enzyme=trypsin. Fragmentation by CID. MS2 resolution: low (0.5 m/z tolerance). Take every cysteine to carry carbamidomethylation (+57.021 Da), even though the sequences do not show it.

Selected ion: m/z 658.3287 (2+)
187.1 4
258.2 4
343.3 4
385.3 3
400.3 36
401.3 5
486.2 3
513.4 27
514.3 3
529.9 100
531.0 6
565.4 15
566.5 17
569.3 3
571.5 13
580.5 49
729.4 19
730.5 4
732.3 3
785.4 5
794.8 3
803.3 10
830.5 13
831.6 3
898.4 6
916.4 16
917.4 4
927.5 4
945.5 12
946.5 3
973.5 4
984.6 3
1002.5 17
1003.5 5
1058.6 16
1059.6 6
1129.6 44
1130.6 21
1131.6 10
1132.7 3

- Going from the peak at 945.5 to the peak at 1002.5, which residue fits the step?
  Taking the difference yields 57.0, in agreement with glycine (G), residue mass 57.0.

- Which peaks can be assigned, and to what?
  187.1 = y2, 343.3 = y3, 400.3 = y4, 401.3 = y4 13C, 486.2 = b5, 513.4 = y5, 514.3 = y5 13C, 565.4 = b11^2, 566.5 = y11^2, 569.3 = b6-H2O, 729.4 = y7, 730.5 = y7 13C, 785.4 = b8-H2O, 803.3 = b8, 830.5 = y8, 831.6 = y8 13C, 898.4 = b9-H2O, 916.4 = b9, 917.4 = b9 13C, 927.5 = y9-H2O, 945.5 = y9, 946.5 = y9 13C, 973.5 = b10, 984.6 = y10-H2O, 1002.5 = y10, 1003.5 = y10 13C, 1129.6 = b11, 1130.6 = b11 13C, 1131.6 = y11, 1132.7 = y11 13C

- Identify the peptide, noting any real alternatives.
  ALEGDTSEIGRPA (prob. 0.99)

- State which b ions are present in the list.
  b5, b8, b9, b10 and b11.

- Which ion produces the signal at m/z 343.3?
  The ion observed at m/z 343.3 is y3. It represents the last 3 residues (RPA), charge 1+.